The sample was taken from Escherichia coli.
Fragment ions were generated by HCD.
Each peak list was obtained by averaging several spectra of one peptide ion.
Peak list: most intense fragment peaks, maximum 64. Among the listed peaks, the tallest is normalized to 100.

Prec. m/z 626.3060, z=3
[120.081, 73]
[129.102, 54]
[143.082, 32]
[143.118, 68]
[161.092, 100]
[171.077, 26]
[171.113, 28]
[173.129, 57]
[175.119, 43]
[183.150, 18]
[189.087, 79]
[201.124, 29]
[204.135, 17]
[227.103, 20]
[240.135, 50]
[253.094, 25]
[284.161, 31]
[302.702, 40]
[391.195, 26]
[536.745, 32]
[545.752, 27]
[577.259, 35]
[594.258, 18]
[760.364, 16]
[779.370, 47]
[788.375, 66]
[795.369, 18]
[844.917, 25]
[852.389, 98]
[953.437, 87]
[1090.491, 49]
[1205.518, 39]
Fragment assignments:
y1 +R	175.119
y3 +SE	391.195
y5 +GE	577.259
y7 +AF	795.369
y8 +G	852.389
y9 +T	953.437
y10 +H	1090.491
y10 2+	545.752
y11 +D	1205.518
y15 2+	788.375
y16 2+ +L	844.917
b2 +TS	189.087
y10-H2O 2+	536.745
y11-H2O 2+	594.258
y15-H2O 2+	779.370
b2-H2O	171.077
b3-H2O	284.161
a2	161.092
int LG-CO	143.118
int LG	171.113
int SL-CO	173.129
int SL	201.124
int DH	253.094
immonium F	120.081
Best hit: TSLGSLLDHTGAFGESER (prob. 0.99)
Chemical formula: C79H125N23O30
Calculated mass: 1875.8963 Da
Share of listed intensity explained: 82%
Backbone bonds with an ion: 10 of 17
Stretches of unproven order: T1-S2, G4-L7, A12-F13, G14-E15, S16-E17